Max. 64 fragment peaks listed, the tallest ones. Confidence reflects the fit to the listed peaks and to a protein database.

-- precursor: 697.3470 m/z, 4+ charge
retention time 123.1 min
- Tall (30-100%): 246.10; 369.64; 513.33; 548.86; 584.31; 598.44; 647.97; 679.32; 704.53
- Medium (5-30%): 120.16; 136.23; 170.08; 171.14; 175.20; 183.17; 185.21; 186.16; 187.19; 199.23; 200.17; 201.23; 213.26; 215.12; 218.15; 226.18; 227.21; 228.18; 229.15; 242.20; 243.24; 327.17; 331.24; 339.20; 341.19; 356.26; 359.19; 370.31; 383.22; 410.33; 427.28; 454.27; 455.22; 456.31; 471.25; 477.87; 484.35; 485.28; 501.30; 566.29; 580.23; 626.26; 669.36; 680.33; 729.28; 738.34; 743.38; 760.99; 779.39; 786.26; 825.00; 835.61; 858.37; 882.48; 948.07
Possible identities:
1. AVAAAADLGVWMVNVHASGGARM(ox)M(ox)AAAR: 40%
2. AVAAAADLGVWM(ox)VNVHASGGARM(ox)MAAAR: 25%
3. AVAAAADLGVWM(ox)VNVHASGGARMM(ox)AAAR: 25%
These differ only in where the modification sits.
Fragment ions (top candidate): 171.14 b2+, 175.20 y1+, 242.20 b3+, 246.10 y2+, 455.22 b6+, 513.33 b11++, 882.48 b18++

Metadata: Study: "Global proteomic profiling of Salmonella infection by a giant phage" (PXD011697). Organism: Salmonella phage SPN3US. The peptides come from proteins digested with trypsin. The peptides were measured on Orbitrap Fusion Lumos. Fragments were measured at unit resolution, so match them within 0.5 m/z.